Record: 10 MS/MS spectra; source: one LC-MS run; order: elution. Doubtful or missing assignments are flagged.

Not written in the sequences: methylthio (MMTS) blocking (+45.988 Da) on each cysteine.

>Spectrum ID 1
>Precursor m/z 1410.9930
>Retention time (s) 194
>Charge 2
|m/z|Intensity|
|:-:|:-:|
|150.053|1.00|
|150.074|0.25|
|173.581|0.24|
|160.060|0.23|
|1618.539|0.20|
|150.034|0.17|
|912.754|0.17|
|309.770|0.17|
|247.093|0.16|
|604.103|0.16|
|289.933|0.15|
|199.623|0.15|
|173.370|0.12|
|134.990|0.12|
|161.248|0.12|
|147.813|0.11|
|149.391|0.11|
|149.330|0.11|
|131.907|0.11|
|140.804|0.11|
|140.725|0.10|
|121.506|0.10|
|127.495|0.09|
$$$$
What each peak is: no assignments
Top candidate: not identified
Measured neutral mass: 2819.971 Da

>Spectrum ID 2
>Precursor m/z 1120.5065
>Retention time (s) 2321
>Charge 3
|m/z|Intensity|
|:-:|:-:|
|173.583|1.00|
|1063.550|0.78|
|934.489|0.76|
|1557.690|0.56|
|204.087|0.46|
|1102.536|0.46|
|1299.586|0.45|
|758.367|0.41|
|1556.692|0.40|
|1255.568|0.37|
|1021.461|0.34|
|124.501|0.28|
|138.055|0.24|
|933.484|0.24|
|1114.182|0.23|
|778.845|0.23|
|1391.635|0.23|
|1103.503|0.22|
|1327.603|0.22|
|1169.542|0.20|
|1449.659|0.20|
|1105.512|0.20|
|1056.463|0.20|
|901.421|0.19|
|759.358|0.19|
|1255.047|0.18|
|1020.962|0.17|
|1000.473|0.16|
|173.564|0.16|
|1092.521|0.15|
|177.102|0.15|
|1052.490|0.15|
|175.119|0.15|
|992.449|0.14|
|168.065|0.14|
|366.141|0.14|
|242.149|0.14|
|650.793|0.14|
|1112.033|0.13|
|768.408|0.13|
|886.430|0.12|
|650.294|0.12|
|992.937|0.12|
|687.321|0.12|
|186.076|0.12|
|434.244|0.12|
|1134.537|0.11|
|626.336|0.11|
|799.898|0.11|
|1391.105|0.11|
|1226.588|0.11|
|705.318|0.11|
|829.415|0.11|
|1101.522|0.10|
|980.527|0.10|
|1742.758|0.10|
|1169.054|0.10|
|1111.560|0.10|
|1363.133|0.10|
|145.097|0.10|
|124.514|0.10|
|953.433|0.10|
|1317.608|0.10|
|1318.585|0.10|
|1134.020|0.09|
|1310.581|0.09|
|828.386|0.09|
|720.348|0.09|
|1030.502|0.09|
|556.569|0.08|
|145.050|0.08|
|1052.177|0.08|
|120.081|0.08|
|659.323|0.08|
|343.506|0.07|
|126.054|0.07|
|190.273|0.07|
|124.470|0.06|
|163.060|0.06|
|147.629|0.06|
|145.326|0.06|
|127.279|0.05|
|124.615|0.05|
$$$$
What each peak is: no assignments
Top candidate: not identified
Measured neutral mass: 3358.498 Da

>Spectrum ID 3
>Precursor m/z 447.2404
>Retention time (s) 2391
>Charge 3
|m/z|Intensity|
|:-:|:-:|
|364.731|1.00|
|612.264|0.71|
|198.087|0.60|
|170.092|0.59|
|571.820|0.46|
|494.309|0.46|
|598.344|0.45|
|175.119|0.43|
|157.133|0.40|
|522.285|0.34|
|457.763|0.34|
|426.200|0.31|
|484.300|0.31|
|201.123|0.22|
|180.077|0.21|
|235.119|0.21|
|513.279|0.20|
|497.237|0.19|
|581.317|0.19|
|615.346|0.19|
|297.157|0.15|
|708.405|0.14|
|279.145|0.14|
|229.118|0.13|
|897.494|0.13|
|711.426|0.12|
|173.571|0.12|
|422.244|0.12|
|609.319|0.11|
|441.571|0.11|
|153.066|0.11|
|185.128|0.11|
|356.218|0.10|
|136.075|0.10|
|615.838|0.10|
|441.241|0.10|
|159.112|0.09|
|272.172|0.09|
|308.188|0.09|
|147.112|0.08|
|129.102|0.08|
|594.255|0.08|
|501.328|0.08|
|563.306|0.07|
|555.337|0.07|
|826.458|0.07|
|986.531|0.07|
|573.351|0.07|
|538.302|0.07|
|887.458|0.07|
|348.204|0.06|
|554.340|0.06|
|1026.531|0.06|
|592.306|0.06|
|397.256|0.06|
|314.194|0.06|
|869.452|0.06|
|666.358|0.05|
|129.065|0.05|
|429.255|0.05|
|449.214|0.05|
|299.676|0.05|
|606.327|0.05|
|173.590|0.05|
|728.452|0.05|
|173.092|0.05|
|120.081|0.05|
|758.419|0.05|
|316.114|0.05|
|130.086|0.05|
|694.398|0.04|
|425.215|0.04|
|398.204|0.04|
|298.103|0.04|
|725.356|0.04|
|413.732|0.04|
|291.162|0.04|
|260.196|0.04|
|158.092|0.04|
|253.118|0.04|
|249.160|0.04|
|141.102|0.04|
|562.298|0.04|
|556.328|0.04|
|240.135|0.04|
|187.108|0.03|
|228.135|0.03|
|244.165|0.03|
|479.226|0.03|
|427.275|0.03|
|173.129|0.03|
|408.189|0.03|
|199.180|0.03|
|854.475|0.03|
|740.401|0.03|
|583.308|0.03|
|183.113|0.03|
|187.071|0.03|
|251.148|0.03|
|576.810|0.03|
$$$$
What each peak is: no assignments
Top candidate: unidentified
Measured neutral mass: 1338.699 Da

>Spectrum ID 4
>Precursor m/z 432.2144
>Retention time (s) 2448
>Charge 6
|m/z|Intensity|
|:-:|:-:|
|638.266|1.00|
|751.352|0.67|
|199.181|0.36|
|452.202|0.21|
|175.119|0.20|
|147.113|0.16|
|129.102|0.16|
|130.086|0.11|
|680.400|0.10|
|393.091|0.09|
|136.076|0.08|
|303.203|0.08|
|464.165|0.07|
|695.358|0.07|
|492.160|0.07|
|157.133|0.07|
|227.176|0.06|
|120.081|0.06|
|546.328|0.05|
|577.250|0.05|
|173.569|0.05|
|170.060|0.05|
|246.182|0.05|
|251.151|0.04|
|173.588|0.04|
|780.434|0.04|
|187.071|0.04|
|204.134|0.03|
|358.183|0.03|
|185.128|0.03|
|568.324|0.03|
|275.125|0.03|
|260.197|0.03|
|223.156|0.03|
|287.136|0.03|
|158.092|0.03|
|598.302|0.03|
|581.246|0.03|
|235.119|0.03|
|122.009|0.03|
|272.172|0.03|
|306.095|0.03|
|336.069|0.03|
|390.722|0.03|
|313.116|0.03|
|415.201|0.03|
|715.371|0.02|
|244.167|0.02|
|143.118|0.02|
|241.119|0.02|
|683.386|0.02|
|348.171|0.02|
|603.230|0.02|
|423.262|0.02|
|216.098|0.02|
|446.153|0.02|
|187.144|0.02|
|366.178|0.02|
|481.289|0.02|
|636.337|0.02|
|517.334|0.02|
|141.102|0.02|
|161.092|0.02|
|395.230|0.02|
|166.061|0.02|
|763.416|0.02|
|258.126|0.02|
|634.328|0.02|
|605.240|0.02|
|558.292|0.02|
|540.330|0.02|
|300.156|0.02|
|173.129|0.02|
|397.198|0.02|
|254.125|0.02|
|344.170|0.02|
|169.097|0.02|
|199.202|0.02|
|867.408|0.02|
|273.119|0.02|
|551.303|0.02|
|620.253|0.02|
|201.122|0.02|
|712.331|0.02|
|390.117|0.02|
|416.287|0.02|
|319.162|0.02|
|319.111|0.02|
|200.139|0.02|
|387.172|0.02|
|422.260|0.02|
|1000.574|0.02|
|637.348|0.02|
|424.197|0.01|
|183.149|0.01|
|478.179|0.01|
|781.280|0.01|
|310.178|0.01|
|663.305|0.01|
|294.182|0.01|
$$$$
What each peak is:
y1 +K 147.113
y2 +L 260.197
y5 +SQA 546.328
y6 +H 683.386
y7 +P 780.434
y7++ 390.722
y12++ 712.331
y1-H2O 129.102
y1-NH3 130.086
y7-NH3 763.416
a2 161.092
Top candidate: TSNRPLM[+15.9949]VIHHLDECPHSQALK
ID confidence: 90%
Modifications: oxidation on M7
Protein match: Anterior gradient protein 2 homolog (Agr2, O88312)
Species: Mus musculus
Measured neutral mass: 2587.243 Da

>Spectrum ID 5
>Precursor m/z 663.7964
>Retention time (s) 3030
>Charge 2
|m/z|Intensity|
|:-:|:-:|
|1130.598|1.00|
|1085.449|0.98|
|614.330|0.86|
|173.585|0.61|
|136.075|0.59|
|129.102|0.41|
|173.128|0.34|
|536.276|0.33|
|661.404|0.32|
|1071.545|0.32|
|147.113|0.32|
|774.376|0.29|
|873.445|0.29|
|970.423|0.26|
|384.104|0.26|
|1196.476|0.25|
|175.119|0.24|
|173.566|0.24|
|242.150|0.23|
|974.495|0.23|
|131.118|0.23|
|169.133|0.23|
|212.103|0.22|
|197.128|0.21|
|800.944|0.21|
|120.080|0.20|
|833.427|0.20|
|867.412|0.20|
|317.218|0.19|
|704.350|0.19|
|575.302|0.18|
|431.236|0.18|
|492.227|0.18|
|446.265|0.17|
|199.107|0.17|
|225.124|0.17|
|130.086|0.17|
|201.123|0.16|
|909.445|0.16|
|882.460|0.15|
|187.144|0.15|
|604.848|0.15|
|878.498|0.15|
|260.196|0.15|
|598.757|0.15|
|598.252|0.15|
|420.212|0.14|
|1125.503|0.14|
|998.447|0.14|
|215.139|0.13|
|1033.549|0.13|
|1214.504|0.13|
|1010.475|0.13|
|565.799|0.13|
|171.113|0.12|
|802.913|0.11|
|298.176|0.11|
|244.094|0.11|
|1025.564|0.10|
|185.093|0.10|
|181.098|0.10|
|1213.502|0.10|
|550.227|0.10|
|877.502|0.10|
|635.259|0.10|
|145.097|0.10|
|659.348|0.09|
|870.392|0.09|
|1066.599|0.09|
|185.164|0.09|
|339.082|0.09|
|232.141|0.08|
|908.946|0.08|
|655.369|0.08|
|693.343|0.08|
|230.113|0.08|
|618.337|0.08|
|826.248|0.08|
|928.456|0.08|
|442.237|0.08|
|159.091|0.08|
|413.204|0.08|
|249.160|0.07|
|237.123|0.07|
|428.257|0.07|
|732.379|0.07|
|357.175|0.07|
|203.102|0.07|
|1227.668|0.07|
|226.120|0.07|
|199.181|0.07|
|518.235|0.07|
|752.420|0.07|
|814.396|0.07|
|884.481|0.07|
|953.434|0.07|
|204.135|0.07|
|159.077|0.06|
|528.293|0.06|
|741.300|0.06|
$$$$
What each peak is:
y1 +R 175.119
y5 635.259
y8 +SFT 970.423
y9 +D 1085.449
y10 +Q 1213.502
b2 +IQ 242.150
b3 +D 357.175
y10-NH3 1196.476
y10-H2O++ 598.252
b2-NH3 225.124
Imm-F 120.080
y10-H2O++ iso1 598.757
y10 iso1 1214.504
Top candidate: IQDSFTSEEDR
ID confidence: 50%
Measured neutral mass: 1325.578 Da

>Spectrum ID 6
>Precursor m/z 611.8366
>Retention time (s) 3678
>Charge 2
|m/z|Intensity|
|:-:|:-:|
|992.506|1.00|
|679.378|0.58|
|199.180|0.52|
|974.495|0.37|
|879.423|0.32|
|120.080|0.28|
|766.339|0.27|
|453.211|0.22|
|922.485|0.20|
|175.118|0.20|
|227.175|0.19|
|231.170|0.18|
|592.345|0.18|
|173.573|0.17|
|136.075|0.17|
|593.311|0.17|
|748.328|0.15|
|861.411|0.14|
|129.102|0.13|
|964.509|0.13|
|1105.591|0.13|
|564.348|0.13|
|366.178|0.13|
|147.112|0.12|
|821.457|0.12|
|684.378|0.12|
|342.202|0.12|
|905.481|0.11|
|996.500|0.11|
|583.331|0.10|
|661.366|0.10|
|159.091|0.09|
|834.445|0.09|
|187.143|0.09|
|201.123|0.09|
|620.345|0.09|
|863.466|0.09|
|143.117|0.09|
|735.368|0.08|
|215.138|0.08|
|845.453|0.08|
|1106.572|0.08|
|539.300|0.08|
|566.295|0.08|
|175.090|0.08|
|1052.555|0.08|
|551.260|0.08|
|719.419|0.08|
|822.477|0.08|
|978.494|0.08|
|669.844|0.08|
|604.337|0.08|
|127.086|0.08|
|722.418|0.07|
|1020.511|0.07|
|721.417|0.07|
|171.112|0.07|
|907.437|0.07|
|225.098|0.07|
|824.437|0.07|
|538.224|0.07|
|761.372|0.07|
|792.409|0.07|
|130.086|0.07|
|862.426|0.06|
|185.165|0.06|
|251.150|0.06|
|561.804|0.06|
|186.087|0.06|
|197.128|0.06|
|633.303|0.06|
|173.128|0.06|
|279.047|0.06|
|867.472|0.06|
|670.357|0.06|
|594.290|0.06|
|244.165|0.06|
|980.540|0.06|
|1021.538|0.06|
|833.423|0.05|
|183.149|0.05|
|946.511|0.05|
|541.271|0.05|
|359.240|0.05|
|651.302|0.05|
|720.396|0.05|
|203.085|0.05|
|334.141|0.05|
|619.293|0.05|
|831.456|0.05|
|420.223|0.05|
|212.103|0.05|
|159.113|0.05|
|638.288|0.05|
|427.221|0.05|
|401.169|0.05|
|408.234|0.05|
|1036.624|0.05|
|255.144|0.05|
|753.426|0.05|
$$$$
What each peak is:
y1 +R 175.118
y5 620.345
y6 +V 719.419
y7 +D 834.445
y8 +A 905.481
y9 +F 1052.555
b2 +AV 171.112
a2 143.117
Imm-F 120.080
Top candidate: AVFADVAFVQR
ID confidence: 70%
Measured neutral mass: 1221.659 Da

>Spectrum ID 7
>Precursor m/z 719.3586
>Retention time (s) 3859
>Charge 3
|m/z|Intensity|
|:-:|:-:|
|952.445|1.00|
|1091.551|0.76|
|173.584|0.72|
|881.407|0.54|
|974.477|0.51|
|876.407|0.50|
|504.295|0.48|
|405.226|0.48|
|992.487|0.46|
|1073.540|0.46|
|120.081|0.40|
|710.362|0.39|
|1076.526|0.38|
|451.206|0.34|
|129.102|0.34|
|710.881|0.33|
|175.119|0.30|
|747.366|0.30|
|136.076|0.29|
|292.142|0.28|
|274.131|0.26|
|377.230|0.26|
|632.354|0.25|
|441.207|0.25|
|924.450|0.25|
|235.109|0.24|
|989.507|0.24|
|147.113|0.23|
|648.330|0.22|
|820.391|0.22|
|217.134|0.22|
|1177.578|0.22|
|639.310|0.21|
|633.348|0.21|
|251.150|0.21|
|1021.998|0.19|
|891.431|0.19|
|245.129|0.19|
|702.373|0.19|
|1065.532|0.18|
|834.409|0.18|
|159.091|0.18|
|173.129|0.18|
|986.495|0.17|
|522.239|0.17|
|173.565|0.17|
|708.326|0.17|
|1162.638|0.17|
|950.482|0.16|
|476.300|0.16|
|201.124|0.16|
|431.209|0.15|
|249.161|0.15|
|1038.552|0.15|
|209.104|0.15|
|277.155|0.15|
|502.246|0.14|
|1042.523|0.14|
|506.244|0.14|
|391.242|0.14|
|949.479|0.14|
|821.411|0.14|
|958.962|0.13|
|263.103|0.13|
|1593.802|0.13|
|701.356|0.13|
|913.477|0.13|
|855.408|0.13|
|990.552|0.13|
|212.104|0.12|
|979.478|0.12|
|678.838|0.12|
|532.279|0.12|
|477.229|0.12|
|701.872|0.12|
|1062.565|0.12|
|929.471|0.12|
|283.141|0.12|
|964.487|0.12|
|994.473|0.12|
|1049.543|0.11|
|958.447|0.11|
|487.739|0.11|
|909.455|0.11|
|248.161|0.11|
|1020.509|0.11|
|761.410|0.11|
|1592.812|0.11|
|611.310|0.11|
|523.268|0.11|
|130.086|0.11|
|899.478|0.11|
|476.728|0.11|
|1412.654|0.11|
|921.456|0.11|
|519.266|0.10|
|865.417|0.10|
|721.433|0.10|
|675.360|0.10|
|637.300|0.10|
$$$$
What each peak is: no assignments
Top candidate: unidentified
Measured neutral mass: 2155.054 Da

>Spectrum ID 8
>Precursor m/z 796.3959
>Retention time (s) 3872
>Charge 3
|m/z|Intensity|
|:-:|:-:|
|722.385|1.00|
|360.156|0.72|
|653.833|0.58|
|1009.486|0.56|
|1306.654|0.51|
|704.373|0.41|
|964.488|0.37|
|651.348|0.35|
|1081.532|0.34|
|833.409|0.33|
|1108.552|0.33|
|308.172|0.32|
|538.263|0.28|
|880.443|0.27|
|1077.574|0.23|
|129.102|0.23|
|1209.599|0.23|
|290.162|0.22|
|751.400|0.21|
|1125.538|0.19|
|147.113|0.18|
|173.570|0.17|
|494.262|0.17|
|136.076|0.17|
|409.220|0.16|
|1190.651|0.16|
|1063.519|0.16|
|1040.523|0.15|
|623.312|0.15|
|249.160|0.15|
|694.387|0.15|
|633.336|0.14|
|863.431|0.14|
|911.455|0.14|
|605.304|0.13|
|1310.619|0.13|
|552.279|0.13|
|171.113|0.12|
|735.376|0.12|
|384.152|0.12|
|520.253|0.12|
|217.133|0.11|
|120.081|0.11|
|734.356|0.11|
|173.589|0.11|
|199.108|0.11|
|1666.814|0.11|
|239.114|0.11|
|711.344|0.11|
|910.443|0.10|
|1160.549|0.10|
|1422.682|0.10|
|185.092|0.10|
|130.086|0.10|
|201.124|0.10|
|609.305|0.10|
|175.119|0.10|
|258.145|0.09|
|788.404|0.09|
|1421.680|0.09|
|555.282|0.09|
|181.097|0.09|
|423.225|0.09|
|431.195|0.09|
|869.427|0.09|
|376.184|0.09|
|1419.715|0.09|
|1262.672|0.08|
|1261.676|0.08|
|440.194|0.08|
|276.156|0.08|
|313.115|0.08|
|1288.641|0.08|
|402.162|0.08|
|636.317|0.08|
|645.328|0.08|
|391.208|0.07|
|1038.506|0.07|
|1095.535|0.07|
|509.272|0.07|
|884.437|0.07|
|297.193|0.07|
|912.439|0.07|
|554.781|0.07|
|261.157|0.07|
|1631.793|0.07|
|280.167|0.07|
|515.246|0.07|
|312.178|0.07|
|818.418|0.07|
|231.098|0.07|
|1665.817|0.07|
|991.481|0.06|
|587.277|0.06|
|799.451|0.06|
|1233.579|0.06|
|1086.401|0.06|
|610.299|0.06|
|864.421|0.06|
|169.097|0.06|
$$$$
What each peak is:
y1 +K 147.113
y2 +N 261.157
y4 +FT 509.272
y5 +N 623.312
y6 +V 722.385
y9++ +TDT 520.253
b15 1665.817
b15++ 833.409
y1-H2O 129.102
y1-NH3 130.086
y5-H2O 605.304
y6-H2O 704.373
Imm-F 120.081
b15 iso1 1666.814
Top candidate: LITSQDEKNTFATDTVNFTNK
ID confidence: 50%
Measured neutral mass: 2386.166 Da

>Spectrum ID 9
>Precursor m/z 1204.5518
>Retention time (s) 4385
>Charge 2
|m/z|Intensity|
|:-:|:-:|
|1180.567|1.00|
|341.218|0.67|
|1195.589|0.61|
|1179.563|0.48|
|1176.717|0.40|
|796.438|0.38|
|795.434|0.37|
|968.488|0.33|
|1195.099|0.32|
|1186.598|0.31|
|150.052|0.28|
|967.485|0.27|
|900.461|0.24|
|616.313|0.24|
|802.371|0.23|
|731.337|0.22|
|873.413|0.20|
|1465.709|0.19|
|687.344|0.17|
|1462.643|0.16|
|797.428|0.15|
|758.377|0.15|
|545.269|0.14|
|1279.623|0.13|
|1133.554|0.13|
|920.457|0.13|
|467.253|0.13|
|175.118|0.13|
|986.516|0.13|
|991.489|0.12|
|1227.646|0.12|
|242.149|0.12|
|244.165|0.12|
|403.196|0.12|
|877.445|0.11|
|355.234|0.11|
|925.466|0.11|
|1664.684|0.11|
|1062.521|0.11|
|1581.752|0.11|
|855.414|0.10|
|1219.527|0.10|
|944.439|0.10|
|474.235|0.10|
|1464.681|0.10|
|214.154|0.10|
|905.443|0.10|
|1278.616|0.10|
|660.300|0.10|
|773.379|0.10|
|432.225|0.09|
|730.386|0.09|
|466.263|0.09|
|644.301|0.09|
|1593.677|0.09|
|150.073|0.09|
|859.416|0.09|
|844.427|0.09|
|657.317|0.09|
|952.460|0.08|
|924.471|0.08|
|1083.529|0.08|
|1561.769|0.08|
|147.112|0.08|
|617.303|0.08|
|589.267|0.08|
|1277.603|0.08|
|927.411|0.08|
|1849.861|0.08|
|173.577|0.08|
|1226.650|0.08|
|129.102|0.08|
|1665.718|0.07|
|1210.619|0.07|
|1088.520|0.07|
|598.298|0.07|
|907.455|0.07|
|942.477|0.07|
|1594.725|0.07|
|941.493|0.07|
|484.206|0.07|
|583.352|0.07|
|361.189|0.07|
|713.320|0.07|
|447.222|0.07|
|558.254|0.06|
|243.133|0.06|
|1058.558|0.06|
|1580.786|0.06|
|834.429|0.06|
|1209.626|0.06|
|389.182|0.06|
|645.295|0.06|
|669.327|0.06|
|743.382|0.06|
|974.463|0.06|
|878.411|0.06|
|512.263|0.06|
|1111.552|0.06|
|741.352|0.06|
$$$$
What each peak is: no assignments
Top candidate: no reliable match
Measured neutral mass: 2407.089 Da

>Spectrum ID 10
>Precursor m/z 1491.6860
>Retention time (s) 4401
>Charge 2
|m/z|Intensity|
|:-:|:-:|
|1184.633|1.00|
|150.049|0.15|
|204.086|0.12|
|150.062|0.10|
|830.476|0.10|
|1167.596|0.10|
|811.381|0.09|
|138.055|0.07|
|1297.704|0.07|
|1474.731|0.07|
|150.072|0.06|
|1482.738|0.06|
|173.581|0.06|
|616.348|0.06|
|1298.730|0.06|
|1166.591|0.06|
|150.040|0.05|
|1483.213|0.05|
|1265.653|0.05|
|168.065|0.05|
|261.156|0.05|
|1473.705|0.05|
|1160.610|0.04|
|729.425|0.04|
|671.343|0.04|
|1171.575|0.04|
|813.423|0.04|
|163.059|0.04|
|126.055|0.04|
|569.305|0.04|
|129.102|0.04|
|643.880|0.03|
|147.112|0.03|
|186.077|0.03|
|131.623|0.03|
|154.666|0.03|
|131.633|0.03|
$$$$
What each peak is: no assignments
Top candidate: none found
Measured neutral mass: 2981.357 Da

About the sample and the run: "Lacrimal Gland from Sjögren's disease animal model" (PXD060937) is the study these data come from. The sample comes from Mus musculus. Recorded for this sample: material: lacrimal gland; strain: BALB/c; health: healthy control; time: 38 weeks of age; extract: urea lysate, S-Trap tryptic digest. Proteins were subjected to digestion with trypsin. Peptides were fragmented with HCD and the spectra were recorded on Orbitrap Fusion ETD.